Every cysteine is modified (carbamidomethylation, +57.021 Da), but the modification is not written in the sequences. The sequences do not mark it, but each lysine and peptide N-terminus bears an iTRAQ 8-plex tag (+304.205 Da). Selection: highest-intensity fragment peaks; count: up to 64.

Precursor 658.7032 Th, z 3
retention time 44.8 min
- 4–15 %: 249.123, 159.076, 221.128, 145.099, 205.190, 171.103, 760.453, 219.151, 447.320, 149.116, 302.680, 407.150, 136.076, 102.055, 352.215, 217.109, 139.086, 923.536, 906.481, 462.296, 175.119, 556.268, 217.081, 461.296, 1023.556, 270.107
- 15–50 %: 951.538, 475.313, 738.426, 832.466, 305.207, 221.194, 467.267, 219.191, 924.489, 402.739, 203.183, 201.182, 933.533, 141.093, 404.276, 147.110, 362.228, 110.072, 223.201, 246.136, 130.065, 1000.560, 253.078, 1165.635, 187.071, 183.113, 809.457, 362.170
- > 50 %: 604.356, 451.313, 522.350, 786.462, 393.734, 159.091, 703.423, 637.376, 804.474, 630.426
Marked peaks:
y1 451.313
y2 522.350
y3 637.376
y4 738.426
y5 809.457
y6 924.489
y7 1023.556
b1 362.228
b2 475.313
b3 604.356
b4 703.423
b5 804.474
b6 951.538
b8 1165.635
y6-H2O 906.481
b5-H2O 786.462
b6-H2O 933.533
a2 447.320
int(DA-CO) 159.076
int(DA) 187.071
int(TD) 217.081
int(TF-CO) 221.128
int(TF) 249.123
int(FVD) 362.170
Imm-E 102.055
Plausible peptides: {"GIEVTFVDATDAK": 0.99}
Molecular formula: C74[13C]14H144N20[15N]2O28; Precursor mass error: -2.7 ppm; Share of listed intensity explained: 52%; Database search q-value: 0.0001; From protein: cystathionine gamma-lyase (C7M84_006448, A0A423TEZ4); Taxon: Penaeus vannamei; Residues the ladder does not order: none

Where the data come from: The biological source of the sample is Penaeus vannamei. Sample conditions: material: hepatopancreas; treatment: white spot syndrome virus infection; time: 12 h post infection. The protein sample was treated with trypsin for digestion. These spectra were measured on Q Exactive HF.